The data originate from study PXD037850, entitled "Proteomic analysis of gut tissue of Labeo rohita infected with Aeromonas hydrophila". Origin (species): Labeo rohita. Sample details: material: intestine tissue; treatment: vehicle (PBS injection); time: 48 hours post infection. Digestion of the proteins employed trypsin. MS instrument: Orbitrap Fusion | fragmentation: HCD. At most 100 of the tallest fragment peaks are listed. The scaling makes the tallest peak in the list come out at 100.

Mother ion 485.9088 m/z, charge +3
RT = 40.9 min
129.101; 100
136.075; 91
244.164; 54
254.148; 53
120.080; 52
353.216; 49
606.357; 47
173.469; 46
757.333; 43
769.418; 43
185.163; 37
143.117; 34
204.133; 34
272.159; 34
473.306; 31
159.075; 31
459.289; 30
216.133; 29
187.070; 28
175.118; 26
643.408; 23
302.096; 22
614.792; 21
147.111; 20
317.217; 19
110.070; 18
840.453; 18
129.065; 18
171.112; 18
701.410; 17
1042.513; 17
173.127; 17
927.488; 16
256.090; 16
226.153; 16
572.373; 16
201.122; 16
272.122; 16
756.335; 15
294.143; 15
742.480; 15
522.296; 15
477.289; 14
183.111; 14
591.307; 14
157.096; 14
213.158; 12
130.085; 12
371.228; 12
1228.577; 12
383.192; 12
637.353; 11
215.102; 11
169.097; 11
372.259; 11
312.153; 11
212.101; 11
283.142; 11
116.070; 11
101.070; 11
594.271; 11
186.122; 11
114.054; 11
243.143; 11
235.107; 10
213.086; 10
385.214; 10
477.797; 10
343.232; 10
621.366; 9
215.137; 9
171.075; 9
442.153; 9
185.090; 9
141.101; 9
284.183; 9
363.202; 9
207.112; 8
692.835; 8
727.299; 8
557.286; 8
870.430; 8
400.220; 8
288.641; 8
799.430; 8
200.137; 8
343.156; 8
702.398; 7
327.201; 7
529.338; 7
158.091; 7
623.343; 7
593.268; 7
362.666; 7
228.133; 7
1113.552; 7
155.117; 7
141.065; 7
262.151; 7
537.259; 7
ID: AGVDADSAYFSKPK (99%)
Mods: none
Mass error: +0.3 ppm
Intensity explained: 38%
Backbone bonds with an ion: 13 of 13
Protein: Dehydrogenase/reductase SDR family member 7 (H4Q32_009337, A0ABQ8M4T2)
Precursor neutral mass: 1454.705 Da
Order not fixed by the main ion series: none
Assigned peaks: y1 147.111, y2 244.164, y3 372.259, y4 459.289, y5 606.357, y6 769.418, y6++ 385.214, y7 840.453, y8 927.488, y9 1042.513, y10 1113.552, y10++ 557.286, y11 1228.577, y11++ 614.792, y13++ 692.835, b2 129.065, b3 228.133, b4 343.156, y1-H2O 129.101, y1-NH3 130.085, y2-H2O 226.153, a2 101.070, a3 200.137, internal GVD 272.122, internal DAD 302.096, internal FSK 363.202, Imm-F 120.080, Imm-Y 136.075